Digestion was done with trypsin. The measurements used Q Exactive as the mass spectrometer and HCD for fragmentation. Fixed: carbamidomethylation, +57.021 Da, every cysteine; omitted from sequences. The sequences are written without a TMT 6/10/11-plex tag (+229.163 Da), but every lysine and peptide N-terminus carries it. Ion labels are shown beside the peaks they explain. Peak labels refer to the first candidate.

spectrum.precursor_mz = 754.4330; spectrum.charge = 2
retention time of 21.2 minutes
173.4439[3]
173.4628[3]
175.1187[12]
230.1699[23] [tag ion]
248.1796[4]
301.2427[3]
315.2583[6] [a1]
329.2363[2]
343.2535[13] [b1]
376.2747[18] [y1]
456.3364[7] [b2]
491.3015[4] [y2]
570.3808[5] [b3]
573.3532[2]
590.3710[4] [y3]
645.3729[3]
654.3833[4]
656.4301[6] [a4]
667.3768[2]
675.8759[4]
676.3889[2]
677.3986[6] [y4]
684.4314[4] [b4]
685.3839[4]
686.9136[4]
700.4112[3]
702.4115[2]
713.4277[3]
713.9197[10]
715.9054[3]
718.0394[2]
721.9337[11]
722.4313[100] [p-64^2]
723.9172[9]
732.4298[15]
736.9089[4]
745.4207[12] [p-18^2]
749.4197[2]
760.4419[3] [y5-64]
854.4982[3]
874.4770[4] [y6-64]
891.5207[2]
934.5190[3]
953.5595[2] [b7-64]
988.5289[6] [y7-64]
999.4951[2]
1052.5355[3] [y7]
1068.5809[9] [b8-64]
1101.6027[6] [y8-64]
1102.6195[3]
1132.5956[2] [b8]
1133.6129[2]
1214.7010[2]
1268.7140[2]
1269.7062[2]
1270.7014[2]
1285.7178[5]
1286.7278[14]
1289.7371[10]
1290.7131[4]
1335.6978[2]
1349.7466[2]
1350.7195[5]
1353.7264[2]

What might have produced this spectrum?
LLNNM(+15.99)SVDK (0.99)

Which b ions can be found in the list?
b1, b2, b3, b4 and b8.

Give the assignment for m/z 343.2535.
The ion observed at m/z 343.2535 is b1. It represents the first residue (L), charge 1+.

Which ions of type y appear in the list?
y1, y2, y3, y4 and y7.

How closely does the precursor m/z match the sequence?
The computed m/z is 754.4314; the error is therefore +2.2 ppm.